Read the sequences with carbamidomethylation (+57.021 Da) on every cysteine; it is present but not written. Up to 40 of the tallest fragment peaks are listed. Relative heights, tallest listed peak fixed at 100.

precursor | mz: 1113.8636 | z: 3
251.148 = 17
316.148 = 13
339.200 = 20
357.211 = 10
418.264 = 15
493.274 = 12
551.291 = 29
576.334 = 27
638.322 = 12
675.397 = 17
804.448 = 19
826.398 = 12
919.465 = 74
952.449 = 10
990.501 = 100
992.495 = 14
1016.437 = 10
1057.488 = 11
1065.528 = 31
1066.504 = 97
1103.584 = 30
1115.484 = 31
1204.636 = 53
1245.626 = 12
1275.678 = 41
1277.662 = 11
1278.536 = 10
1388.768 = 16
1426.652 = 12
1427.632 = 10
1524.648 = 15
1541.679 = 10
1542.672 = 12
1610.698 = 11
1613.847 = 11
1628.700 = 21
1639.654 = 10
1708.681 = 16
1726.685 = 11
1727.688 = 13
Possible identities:
- HLSNVSSTGS(ph)IDM(ox)VDSPQLATLADEVSASLAK	0.85
- HLSNVSS(ph)TGSIDM(ox)VDSPQLATLADEVSASLAK	0.10
Modified residues: phosphorylation on S10 and oxidation on M13; Calculated mass: 3338.5589 Da; Precursor mass error: +3.0 ppm; Cleavages seen: 18 of 31; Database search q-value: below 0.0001; Measured neutral mass: 3338.569 Da
Peak identities for the leading candidate: 418.264 = y4, 576.334 = y6, 675.397 = y7, 804.448 = y8, 919.465 = y9, 990.501 = y10, 1103.584 = y11, 1204.636 = y12, 1275.678 = y13, 1388.768 = y14, 1613.847 = y16, 251.148 = b2, 551.291 = b5, 638.322 = b6, 826.398 = b8, 1278.536 = b12, 1524.648 = b14, 1639.654 = b15, 1726.685 = b16, 952.449 = b10-H3PO4, 1065.528 = b11-H3PO4, 1426.652 = b14-H3PO4, 1541.679 = b15-H3PO4, 1628.700 = b16-H3PO4, 1708.681 = b16-H2O, 316.148 = int(EVS), 339.200 = int(PQL), 357.211 = int(ATLA), 1542.672 = b15-H3PO4 M+1, 1727.688 = b16 M+1

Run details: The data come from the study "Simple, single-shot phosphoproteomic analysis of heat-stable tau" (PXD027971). Organisms in this study: Macaca mulatta and Rattus norvegicus. Proteolysis was carried out with trypsin. Instrument of acquisition: Q Exactive.